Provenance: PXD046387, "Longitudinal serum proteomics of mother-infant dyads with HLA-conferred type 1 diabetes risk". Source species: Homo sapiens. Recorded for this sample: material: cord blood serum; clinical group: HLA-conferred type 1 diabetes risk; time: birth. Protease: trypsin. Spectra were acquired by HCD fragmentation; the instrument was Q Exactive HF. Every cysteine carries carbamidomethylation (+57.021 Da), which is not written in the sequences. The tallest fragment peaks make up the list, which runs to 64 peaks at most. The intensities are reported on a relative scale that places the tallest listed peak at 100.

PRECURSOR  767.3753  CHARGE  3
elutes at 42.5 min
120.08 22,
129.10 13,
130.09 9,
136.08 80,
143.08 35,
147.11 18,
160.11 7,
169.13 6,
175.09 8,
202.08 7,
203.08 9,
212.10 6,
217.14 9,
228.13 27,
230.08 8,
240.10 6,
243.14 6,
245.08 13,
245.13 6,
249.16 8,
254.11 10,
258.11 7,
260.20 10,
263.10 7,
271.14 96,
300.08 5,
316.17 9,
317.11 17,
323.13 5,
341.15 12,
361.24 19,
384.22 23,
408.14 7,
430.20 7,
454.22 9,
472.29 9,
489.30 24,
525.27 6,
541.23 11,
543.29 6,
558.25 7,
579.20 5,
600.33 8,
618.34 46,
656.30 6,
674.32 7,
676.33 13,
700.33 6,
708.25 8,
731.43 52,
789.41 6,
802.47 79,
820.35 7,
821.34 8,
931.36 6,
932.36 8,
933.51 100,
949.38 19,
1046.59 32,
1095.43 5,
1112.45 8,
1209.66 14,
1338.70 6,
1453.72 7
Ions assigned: 147.11 is y1 +K; 260.20 is y2 +I; 361.24 is y3 +T; 489.30 is y4 +Q; 618.34 is y5 +E; 731.43 is y6 +I; 802.47 is y7 +A; 933.51 is y8 +M; 1046.59 is y9 +I; 1209.66 is y10 +Y; 1338.70 is y11 +E; 1453.72 is y12 +D; 143.08 is b1 +[Carbamyl]-V; 271.14 is b2 +Q; 384.22 is b3 +L; 700.33 is b6 +SND; 129.10 is y1-H2O; 130.09 is y1-NH3; 600.33 is y5-H2O; 254.11 is b2-NH3; 243.14 is a2; 175.09 is internal MA-CO; 202.08 is internal SN; 203.08 is internal MA; 217.14 is internal IM-CO; 230.08 is internal ND; 240.10 is internal EQ-H2O; 245.08 is internal DE; 245.13 is internal IM; 258.11 is internal EQ; 263.10 is internal DF; 316.17 is internal IMA; 317.11 is internal SND; 408.14 is internal DEY; 430.20 is internal LSND; 120.08 is immonium F; 136.08 is immonium Y
Likeliest peptide: [Carbamyl]-VQLSNDFDEYIMAIEQTIK
Match confidence: fairly high
Formula: C101H158N24O35S; Calculated mass: 2299.1042 Da; Mass error: -0.1 ppm; Intensity explained: 78%; Cleavages seen: 16 of 18; Organism: Homo sapiens; Measured neutral mass: 2299.104 Da; Order not fixed by the main ion series: S4-D6